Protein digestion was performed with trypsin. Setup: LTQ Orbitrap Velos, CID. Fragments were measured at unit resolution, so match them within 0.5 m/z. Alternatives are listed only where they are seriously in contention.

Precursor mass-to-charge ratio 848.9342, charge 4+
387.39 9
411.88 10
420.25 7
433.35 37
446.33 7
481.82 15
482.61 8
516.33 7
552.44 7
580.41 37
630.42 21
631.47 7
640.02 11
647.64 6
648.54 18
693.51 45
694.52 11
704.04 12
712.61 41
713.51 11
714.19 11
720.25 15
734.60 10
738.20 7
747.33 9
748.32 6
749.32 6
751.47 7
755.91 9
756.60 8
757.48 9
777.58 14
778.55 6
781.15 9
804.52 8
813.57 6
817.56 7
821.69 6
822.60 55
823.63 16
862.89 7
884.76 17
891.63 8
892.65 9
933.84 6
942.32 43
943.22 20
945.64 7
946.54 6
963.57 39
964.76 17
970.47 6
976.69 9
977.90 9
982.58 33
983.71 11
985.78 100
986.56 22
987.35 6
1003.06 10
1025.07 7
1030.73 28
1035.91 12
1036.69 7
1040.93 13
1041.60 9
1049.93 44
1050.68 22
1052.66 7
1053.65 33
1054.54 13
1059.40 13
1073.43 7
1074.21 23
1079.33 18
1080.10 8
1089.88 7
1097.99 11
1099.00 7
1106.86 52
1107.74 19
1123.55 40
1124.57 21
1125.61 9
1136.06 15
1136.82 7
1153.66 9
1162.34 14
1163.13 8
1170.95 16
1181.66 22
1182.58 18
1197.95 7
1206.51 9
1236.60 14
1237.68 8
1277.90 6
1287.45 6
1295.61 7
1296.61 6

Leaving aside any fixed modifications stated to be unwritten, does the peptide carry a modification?
Yes, specifically an iTRAQ 8-plex tag on the N-terminus, carbamidomethylation on C5, an iTRAQ 8-plex tag on K13 and carbamidomethylation on C15.

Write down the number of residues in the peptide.
The peptide has 23 residues.

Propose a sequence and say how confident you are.
(itraq8)-QFLEC(cam)AQNQSDVK(itraq8)LC(cam)EGFNEVLR (almost certain)

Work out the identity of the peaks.
y3 (387.39), b1 (433.35), y4 (516.33), a2 (552.44), b2 (580.41), y5 (630.42), y5 iso1 (631.47), b3 (693.51), b3 iso1 (694.52), b9++ (712.61), y6 (777.58), y6 iso1 (778.55), y17+++ (781.15), b11++ (813.57), y7-NH3 (817.56), b4 (822.60), b4 iso1 (823.63), b12++ (862.89), y12++ (884.76), y13++ (942.32), y8-H2O (945.64), y8 (963.57), y8 iso1 (964.76), b5 (982.58), b5 iso1 (983.71), y14++ (985.78), y15++ (1049.93), b6 (1053.65), b6 iso1 (1054.54), b13++ (1079.33), y16++ (1106.86), y9 (1123.55), y9 iso1 (1124.57), a7 (1153.66), y17++ (1170.95), b7 (1181.66), b7 iso1 (1182.58), y10 (1236.60), y10 iso1 (1237.68), b8 (1295.61), b8 iso1 (1296.61)

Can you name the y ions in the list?
y3, y4, y5, y6, y8, y9, y10, y12, y13, y14, y15, y16 and y17.